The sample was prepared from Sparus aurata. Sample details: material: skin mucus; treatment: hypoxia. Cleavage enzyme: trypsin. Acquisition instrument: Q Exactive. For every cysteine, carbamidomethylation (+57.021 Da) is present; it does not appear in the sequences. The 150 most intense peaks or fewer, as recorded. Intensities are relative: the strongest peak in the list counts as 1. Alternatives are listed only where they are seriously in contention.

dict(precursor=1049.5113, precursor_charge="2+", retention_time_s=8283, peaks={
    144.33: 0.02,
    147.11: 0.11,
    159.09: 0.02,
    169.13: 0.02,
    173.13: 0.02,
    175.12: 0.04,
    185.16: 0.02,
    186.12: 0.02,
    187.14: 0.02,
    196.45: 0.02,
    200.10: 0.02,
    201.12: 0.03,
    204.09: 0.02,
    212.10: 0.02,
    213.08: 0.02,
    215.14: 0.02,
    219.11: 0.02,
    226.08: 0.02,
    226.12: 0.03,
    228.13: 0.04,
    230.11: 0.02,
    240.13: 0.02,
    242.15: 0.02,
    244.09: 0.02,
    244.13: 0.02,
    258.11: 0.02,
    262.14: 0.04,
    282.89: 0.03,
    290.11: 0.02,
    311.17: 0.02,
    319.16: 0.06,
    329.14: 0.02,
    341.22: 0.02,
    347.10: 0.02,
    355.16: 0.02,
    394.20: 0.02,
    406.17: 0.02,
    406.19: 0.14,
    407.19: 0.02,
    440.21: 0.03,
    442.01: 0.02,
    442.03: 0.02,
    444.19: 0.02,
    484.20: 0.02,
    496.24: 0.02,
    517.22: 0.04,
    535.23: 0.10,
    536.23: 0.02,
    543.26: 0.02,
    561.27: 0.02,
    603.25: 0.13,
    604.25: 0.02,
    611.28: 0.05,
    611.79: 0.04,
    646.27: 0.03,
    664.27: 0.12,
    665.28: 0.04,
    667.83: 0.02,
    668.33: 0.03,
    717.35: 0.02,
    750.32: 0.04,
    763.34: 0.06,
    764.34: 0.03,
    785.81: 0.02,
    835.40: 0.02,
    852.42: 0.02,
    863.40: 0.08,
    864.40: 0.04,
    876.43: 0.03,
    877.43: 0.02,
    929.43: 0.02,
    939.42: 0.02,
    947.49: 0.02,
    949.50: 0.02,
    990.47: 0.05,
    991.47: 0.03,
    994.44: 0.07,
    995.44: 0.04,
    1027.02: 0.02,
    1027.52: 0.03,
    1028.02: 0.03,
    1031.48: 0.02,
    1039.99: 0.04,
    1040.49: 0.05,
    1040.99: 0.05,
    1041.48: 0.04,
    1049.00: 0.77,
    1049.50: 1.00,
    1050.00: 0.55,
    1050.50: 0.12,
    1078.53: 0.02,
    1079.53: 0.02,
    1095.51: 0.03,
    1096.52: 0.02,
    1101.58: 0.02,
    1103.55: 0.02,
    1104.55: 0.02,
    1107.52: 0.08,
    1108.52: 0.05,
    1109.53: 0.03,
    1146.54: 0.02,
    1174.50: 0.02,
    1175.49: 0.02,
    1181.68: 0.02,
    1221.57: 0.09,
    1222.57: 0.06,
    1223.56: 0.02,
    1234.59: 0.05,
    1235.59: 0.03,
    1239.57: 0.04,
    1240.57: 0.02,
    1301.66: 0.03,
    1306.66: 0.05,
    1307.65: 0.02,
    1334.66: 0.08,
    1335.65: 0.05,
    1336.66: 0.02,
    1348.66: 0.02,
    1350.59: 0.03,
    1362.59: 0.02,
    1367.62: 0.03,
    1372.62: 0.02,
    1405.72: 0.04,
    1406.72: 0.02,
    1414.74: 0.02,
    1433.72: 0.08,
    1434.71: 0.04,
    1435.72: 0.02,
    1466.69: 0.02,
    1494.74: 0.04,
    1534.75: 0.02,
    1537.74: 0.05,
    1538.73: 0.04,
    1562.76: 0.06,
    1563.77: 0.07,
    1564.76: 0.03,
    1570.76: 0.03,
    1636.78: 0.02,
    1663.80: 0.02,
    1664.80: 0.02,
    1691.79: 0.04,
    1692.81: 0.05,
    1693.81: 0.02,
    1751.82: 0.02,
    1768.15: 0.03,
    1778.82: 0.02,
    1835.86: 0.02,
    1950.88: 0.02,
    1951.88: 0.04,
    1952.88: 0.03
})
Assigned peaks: 147.11 y(1), 159.09 imm W, 290.11 b(3), 444.19 b(5)-H2O, 496.24 y(4), 543.26 b(6)-H2O, 561.27 b(6), 611.28 y(11)-H2O 2+, 611.79 y(11)-H2O 2+ M+1, 852.42 y(7), 1040.49 precursor-H2O 2+, 1040.99 precursor-H2O 2+ M+1, 1049.50 precursor 2+, 1050.00 precursor 2+ M+1, 1050.50 precursor 2+ M+2, 1095.51 y(9), 1096.52 y(9) M+1, 1221.57 y(11)-H2O, 1222.57 y(11)-H2O M+1, 1239.57 y(11), 1240.57 y(11) M+1, 1350.59 y(12)-NH3, 1367.62 y(12), 1466.69 y(13), 1537.74 y(14), 1538.73 y(14) M+1, 1636.78 y(15), 1951.88 b(19), 1952.88 b(19) M+1
Proposed sequence: MSAATVAVQGSGWGWLGYEK (0.98)
Mods: none; Elemental formula: C95H140N24O28S; Theoretical neutral mass: 2096.9990 Da; Precursor mass error: +4.3 ppm; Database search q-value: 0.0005; Observed mass: 2097.008 Da; Residues whose order the peaks leave open: M1-A3, A4-T5, G10-S11, G12-W13, G14-L16, G17-E19
Likely also present: MAREDFIMLNLVEESGDK, 2+, precursor 1049.00. Ions: 262.14 y(2), 319.16 y(3), 406.19 y(4), 535.23 y(5), 603.25 b(5), 664.27 y(6), 750.32 b(6), 763.34 y(7), 863.40 b(7), 990.47 y(9), 994.44 b(8), 1103.55 y(10), 1107.52 b(9), 1234.59 y(11), 1334.66 b(11), 1433.72 b(12), 1494.74 y(13), 1562.76 b(13), 1691.79 b(14), 1835.86 b(16), 1950.88 b(17)